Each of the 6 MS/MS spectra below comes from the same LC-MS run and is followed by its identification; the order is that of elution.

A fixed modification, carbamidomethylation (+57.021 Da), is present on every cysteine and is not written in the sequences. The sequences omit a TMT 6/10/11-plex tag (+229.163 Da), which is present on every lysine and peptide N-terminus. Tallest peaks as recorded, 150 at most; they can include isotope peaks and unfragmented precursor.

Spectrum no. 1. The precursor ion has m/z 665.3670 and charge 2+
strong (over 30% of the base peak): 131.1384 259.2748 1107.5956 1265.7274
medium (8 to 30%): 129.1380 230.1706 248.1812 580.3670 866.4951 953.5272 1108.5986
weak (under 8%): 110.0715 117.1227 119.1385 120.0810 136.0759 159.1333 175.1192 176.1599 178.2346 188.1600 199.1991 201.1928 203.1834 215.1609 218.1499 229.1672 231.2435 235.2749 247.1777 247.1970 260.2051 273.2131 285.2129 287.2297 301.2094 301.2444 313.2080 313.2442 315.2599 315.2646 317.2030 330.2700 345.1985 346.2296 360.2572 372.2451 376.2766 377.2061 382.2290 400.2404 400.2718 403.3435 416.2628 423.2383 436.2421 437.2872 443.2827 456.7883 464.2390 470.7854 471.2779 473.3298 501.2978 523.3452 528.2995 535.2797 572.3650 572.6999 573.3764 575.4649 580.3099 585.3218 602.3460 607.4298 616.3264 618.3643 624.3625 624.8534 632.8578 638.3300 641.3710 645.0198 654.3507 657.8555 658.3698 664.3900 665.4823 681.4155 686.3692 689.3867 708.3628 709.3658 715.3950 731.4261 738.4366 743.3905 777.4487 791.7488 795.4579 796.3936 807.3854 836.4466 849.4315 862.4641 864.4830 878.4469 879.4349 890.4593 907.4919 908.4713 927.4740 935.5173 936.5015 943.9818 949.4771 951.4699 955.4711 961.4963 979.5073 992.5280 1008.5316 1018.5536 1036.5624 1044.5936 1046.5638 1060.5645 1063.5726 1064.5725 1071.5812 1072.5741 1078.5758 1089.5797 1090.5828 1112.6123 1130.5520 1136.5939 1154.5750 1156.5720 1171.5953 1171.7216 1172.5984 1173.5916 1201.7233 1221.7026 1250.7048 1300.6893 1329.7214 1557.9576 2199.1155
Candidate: M[Oxidation]SAGGTGFK [strong]
Observed mass: 1328.719 Da
Stretches of unproven order: none
Fragment annotation:
* 376.2766 = y1
* 523.3452 = y2
* 580.3670 = y3
* 681.4155 = y4
* 738.4366 = y5
* 795.4579 = y6
* 866.4951 = y7
* 953.5272 = y8
* 377.2061 = b1
* 464.2390 = b2
* 535.2797 = b3
* 807.3854 = b7
* 777.4487 = y6-H2O
* 935.5173 = y8-H2O
* 936.5015 = y8-NH3
* 400.2404 = b2-CH4SO
* 471.2779 = b3-CH4SO
* 528.2995 = b4-CH4SO
* 585.3218 = b5-CH4SO
* 686.3692 = b6-CH4SO
* 743.3905 = b7-CH4SO
* 890.4593 = b8-CH4SO
* 436.2421 = a2
* 1329.7214 = precursor
* 120.0810 = immonium F
* 230.1706 = tag ion
* 129.1380 = reporter ion
* 131.1384 = reporter ion

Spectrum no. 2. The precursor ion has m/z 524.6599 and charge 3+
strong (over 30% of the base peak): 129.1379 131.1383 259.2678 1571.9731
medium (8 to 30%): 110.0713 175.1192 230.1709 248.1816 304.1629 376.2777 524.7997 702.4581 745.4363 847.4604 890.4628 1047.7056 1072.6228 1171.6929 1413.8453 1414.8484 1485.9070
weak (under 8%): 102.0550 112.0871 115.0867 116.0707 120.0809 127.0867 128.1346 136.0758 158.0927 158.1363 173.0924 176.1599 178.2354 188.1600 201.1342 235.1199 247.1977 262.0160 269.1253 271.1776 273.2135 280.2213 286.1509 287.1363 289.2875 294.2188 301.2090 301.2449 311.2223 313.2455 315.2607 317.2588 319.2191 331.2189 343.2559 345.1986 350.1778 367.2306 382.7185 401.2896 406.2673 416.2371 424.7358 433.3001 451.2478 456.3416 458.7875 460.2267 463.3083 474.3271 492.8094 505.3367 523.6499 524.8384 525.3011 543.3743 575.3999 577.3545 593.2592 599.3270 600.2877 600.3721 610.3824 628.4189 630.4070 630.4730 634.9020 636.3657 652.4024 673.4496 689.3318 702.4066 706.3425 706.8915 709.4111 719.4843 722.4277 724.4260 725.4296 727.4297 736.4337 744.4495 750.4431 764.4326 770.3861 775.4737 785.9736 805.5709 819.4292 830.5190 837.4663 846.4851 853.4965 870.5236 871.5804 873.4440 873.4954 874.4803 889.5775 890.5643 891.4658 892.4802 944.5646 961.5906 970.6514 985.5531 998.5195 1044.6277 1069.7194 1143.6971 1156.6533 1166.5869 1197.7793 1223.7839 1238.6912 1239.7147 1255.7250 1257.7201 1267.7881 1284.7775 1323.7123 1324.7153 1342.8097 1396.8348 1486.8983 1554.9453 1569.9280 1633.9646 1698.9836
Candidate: KDQNQVILR [strong]
Observed mass: 1570.958 Da
Stretches of unproven order: none
Fragment annotation:
* 175.1192 = y1
* 401.2896 = y3
* 628.4189 = y5
* 870.5236 = y7
* 985.5531 = y8
* 294.2188 = b1++
* 702.4581 = b2
* 830.5190 = b3
* 944.5646 = b4
* 1072.6228 = b5
* 1171.6929 = b6
* 1284.7775 = b7
* 158.0927 = y1-NH3
* 271.1776 = y2-NH3
* 853.4965 = y7-NH3
* 1044.6277 = a5
* 1143.6971 = a6
* 1571.9731 = precursor
* 112.0871 = immonium R-NH3
* 230.1709 = tag ion
* 128.1346 = reporter ion
* 129.1379 = reporter ion
* 131.1383 = reporter ion

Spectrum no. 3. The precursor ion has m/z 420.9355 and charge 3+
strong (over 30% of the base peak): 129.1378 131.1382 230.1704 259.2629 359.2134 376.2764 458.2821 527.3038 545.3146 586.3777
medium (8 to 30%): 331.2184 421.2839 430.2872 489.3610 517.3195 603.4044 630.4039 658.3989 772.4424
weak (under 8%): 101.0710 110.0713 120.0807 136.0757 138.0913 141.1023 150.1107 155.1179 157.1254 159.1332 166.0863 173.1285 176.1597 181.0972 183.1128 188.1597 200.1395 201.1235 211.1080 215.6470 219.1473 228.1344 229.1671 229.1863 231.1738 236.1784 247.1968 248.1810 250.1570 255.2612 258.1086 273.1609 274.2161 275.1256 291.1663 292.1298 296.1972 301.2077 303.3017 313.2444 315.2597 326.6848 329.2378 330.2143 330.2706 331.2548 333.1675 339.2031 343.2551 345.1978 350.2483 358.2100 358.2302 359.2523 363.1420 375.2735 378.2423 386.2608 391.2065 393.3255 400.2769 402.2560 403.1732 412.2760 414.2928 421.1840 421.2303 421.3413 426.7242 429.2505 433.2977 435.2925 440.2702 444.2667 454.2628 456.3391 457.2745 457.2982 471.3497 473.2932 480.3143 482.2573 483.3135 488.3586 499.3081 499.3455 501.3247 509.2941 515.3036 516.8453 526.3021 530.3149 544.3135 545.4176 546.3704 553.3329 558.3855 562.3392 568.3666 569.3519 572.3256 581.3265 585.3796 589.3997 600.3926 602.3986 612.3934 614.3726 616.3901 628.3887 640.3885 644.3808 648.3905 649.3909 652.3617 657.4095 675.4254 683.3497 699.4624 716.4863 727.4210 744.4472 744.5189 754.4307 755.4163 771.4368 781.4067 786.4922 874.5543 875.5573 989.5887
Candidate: EVSLNIK [very strong]
Observed mass: 1259.785 Da
Stretches of unproven order: none
Fragment annotation:
* 376.2764 = y1
* 489.3610 = y2
* 603.4044 = y3
* 716.4863 = y4
* 359.2134 = b1
* 458.2821 = b2
* 545.3146 = b3
* 658.3989 = b4
* 772.4424 = b5
* 359.2523 = y1-NH3
* 471.3497 = y2-H2O
* 586.3777 = y3-NH3
* 699.4624 = y4-NH3
* 786.4922 = y5-NH3
* 440.2702 = b2-H2O
* 527.3038 = b3-H2O
* 640.3885 = b4-H2O
* 754.4307 = b5-H2O
* 755.4163 = b5-NH3
* 331.2184 = a1
* 430.2872 = a2
* 517.3195 = a3
* 630.4039 = a4
* 744.4472 = a5
* 173.1285 = int SL-CO
* 183.1128 = int SL-H2O
* 200.1395 = int LN-CO
* 201.1235 = int SL
* 228.1344 = int LN
* 230.1704 = tag ion
* 129.1378 = reporter ion
* 131.1382 = reporter ion
* 231.1738 = tag ion isotope

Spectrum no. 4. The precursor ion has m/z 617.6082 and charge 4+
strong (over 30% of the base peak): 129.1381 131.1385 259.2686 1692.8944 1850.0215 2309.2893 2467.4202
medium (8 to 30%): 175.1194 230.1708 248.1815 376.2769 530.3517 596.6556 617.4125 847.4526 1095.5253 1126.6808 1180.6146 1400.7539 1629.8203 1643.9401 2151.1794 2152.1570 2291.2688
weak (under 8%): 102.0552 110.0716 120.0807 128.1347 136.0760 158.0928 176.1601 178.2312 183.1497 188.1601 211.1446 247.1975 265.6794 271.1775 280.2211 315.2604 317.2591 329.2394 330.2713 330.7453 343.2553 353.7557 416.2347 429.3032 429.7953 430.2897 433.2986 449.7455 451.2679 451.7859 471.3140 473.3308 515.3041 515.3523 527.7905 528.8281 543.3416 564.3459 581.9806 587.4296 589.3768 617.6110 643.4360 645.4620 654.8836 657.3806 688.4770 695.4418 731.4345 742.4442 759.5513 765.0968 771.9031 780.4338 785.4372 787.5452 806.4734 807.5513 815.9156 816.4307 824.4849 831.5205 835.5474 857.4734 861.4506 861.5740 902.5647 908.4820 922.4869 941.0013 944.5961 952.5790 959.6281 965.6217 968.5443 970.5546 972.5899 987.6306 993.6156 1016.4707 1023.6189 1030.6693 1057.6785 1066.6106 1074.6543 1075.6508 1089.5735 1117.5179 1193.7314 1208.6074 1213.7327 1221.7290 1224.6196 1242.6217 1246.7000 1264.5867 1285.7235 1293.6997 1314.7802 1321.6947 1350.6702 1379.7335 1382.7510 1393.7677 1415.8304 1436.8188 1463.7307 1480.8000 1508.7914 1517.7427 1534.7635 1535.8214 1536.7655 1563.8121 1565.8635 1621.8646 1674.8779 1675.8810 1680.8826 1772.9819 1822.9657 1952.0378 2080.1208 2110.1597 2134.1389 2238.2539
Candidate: KTVAESFSQEAADKLR [strong]
Observed mass: 2466.404 Da
Stretches of unproven order: A12-D13, K14-L15
Fragment annotation:
* 175.1194 = y1
* 645.4620 = y3
* 831.5205 = y5
* 902.5647 = y6
* 451.7859 = y6++
* 1246.7000 = y9
* 416.2347 = y9+++
* 1393.7677 = y10
* 1480.8000 = y11
* 1680.8826 = y13
* 941.0013 = y15++
* 587.4296 = b1
* 688.4770 = b2
* 787.5452 = b3
* 429.7953 = b4++
* 987.6306 = b5
* 1074.6543 = b6
* 1221.7290 = b7
* 654.8836 = b8++
* 1436.8188 = b9
* 1565.8635 = b10
* 1822.9657 = b13
* 158.0928 = y1-NH3
* 271.1775 = y2-NH3
* 528.8281 = b6-H2O++
* 759.5513 = a3
* 959.6281 = a5
* 1193.7314 = a7
* 617.6110 = precursor++++
* 2467.4202 = precursor
* 102.0552 = immonium E
* 120.0807 = immonium F
* 230.1708 = tag ion
* 128.1347 = reporter ion
* 129.1381 = reporter ion
* 131.1385 = reporter ion
* 1075.6508 = b6 isotope

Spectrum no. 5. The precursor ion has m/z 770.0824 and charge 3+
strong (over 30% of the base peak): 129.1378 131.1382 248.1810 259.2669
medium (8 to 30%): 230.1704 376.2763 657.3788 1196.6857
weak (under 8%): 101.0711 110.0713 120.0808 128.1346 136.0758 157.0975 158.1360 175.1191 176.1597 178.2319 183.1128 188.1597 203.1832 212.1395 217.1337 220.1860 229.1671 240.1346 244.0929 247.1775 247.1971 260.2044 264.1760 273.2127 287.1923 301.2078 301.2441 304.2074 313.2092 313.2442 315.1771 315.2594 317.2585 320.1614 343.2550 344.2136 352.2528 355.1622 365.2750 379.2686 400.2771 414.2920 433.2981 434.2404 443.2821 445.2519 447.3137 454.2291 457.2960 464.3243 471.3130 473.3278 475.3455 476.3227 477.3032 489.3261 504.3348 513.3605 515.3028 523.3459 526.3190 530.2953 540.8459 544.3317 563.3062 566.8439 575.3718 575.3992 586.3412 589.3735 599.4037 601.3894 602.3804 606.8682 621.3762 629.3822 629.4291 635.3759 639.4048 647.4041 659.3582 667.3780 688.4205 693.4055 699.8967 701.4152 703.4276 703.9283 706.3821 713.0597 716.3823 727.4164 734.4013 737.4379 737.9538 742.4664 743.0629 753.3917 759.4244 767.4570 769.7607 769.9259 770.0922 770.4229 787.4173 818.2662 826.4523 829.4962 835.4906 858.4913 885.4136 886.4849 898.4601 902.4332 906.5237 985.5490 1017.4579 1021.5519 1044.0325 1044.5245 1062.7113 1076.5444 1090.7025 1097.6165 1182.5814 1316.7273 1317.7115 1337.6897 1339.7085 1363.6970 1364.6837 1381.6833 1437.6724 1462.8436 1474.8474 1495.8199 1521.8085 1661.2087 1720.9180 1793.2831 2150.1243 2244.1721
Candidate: NVTNGAVVM[Oxidation]GVDAFSPAGK [strong]
Observed mass: 2307.225 Da
Stretches of unproven order: N4-V11
Fragment annotation:
* 376.2763 = y1
* 433.2981 = y2
* 504.3348 = y3
* 601.3894 = y4
* 688.4205 = y5
* 835.4906 = y6
* 906.5237 = y7
* 1021.5519 = y8
* 344.2136 = b1
* 443.2821 = b2
* 544.3317 = b3
* 445.2519 = y7-NH3++
* 753.3917 = y13-NH3++
* 526.3190 = b3-H2O
* 120.0808 = immonium F
* 230.1704 = tag ion
* 128.1346 = reporter ion
* 129.1378 = reporter ion
* 131.1382 = reporter ion

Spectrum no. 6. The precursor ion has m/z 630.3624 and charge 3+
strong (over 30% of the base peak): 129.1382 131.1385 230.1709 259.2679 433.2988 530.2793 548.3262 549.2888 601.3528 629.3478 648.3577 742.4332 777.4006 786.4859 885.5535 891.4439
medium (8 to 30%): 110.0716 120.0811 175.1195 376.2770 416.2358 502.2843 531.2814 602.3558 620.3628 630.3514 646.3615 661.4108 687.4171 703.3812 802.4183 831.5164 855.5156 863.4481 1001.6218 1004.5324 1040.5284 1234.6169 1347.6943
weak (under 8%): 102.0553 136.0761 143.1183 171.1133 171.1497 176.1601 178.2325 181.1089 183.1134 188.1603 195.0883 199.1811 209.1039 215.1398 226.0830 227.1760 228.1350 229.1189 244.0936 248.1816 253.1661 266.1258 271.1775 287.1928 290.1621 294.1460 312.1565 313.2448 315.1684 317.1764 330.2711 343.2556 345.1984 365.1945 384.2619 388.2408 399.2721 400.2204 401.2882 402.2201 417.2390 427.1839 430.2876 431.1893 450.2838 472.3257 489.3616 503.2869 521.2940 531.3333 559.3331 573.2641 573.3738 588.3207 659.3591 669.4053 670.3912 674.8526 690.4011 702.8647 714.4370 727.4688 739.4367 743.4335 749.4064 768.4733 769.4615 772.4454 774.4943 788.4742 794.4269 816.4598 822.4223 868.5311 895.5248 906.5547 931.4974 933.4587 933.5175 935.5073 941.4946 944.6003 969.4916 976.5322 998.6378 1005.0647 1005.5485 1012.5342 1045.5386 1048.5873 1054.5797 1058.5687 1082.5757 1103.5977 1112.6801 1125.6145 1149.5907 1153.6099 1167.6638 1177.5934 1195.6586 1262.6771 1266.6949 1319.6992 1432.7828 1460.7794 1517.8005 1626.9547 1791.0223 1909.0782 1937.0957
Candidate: DGFVENIVVNTALLR [very strong]
Observed mass: 1888.065 Da
Stretches of unproven order: none
Fragment annotation:
* 175.1195 = y1
* 401.2882 = y3
* 472.3257 = y4
* 573.3738 = y5
* 287.1928 = y5++
* 687.4171 = y6
* 786.4859 = y7
* 885.5535 = y8
* 998.6378 = y9
* 1112.6801 = y10
* 345.1984 = b1
* 402.2201 = b2
* 549.2888 = b3
* 648.3577 = b4
* 777.4006 = b5
* 891.4439 = b6
* 1004.5324 = b7
* 1103.5977 = b8
* 271.1775 = y2-NH3
* 384.2619 = y3-NH3
* 669.4053 = y6-H2O
* 670.3912 = y6-NH3
* 768.4733 = y7-H2O
* 769.4615 = y7-NH3
* 868.5311 = y8-NH3
* 548.3262 = y10-NH3++
* 521.2940 = a3
* 620.3628 = a4
* 749.4064 = a5
* 863.4481 = a6
* 976.5322 = a7
* 315.1684 = int VNT
* 400.2204 = int NTAL
* 102.0553 = immonium E
* 120.0811 = immonium F
* 230.1709 = tag ion
* 129.1382 = reporter ion
* 131.1385 = reporter ion

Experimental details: The origin of the sample is Bacillus subtilis PY79. Spores lysed in 8 M urea, reduced with TCEP, alkylated with chloroacetamide, digested with LysC and trypsin, C18 desalted, TMT10plex labelled, high-pH reversed-phase fractionated into 8 fractions; nano-UPLC C18 with Orbitrap Fusion Lumos HCD data-dependent acquisition. Sample details: strain: PY79; material: mature spores; extract: high pH reversed-phase peptide fraction; fraction: 5. Peptides were produced with trypsin as the protease.